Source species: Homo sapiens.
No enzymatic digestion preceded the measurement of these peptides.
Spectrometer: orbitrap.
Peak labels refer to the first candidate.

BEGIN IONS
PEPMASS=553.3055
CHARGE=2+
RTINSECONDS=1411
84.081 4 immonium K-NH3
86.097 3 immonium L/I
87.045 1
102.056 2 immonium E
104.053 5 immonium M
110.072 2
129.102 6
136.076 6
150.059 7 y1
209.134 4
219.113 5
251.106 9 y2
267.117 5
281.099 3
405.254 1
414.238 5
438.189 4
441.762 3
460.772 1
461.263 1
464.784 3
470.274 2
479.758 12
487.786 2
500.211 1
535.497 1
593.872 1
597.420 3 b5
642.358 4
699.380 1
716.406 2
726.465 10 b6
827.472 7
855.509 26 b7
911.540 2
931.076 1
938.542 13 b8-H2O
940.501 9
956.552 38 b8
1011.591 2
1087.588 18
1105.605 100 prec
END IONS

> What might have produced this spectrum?
KRKALEETM (very strong)